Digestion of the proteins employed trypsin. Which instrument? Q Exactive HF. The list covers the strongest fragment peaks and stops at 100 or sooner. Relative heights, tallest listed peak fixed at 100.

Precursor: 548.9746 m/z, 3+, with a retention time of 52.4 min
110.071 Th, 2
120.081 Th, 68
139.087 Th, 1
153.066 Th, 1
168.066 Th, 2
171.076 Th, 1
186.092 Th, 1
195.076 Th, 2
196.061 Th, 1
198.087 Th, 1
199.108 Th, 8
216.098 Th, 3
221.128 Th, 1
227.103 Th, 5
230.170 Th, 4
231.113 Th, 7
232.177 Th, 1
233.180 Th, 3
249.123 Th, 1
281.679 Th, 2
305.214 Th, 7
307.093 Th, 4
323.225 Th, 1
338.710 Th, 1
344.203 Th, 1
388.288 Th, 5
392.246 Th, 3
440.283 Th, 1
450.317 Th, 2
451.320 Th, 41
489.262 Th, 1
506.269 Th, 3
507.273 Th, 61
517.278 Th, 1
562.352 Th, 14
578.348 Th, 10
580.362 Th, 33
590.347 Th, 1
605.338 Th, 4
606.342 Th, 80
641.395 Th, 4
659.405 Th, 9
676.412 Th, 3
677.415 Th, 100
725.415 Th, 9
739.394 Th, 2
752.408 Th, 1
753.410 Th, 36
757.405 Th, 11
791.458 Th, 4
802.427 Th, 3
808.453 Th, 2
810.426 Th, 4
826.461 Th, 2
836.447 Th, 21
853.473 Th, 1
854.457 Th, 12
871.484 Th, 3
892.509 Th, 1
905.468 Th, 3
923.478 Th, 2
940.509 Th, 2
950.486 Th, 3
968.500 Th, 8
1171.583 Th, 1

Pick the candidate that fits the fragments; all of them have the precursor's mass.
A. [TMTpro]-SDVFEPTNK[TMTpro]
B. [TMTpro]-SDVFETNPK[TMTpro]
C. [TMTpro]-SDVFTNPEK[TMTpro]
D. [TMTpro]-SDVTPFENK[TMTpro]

Select C ([TMTpro]-SDVFTNPEK[TMTpro]).

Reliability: confident, 99%
Fragment annotation: immonium F at 120.081; int. TN-H2O at 198.087; int. PE-CO at 199.108; int. TN at 216.098; int. FT-CO at 221.128; int. PE at 227.103; int. FT-H2O at 231.113; int. FT at 249.123; y(2)-H2O++ at 281.679; cleaved tag at 305.214; b(1) at 392.246; y(1) at 451.320; b(2)-H2O at 489.262; b(2) at 507.273; y(2)-H2O at 562.352; a(3) at 578.348; y(2) at 580.362; b(3) at 606.342; y(3)-H2O at 659.405; y(3) at 677.415; a(4) at 725.415; b(4) at 753.410; y(4) at 791.458; a(5) at 826.461; b(5)-H2O at 836.447; b(5) at 854.457; y(5) at 892.509; a(6) at 940.509; b(6)-H2O at 950.486; b(6) at 968.500